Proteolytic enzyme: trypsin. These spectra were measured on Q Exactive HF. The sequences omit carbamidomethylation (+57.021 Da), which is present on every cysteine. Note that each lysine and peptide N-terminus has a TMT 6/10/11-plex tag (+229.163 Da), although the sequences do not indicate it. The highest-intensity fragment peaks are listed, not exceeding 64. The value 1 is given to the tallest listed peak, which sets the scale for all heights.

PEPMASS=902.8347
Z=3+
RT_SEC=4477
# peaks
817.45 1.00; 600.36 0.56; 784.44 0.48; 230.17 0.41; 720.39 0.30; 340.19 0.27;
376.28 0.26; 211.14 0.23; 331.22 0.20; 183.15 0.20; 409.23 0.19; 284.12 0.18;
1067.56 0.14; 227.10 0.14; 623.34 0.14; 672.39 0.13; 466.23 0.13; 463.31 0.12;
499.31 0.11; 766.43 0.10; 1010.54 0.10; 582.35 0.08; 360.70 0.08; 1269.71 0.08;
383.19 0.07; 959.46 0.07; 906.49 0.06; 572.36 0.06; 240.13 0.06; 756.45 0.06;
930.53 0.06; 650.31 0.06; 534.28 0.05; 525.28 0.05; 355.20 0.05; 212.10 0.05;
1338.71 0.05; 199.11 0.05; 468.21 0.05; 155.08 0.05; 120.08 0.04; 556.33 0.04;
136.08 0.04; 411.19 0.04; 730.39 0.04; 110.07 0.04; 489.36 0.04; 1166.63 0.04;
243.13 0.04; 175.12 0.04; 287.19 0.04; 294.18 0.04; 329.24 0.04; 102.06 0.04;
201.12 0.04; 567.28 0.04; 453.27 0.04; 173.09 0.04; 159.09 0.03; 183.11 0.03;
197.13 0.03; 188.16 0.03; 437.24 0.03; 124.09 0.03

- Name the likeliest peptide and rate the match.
  TPATPSPEGVTAVPLEIPPCSK, probability 99%

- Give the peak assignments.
  y5 = 817.45 | b4 = 600.36 | b6 = 784.44 | whole tag = 230.17 | y4 = 720.39 | int(PLE) = 340.19 | y1 = 376.28 | int(PL) = 211.14 | b1 = 331.22 | int(PL-28) = 183.15 | y5^2+ = 409.23 | int(PEG) = 284.12 | b9 = 1067.56 | int(PE) = 227.10 | y3 = 623.34 | y2 = 463.31 | b3 = 499.31 | b6-18 = 766.43 | b8 = 1010.54 | b4-18 = 582.35 | y4^2+ = 360.70 | y9 = 1269.71 | int(TPSP) = 383.19 | a4 = 572.36 | a6 = 756.45 | y6 = 930.53 | b12 = 1338.71 | int(TP) = 199.11 | int(PSPEG) = 468.21 | int(AT-18) = 155.08 | int(PSPE) = 411.19 | b10 = 1166.63 | int(LE) = 243.13 | imm. E = 102.06 | int(VT) = 201.12 | int(PSPEGV) = 567.28 | int(PLEI) = 453.27 | int(AT) = 173.09 | int(VT-18) = 183.11 | int(VP) = 197.13 | int(EIPP) = 437.24

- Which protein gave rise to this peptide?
  Nascent polypeptide-associated complex subunit alpha, muscle-specific form (Naca, P70670), residues 992 to 1013.

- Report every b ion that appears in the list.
  b1, b3, b4, b6, b8, b9, b10 and b12.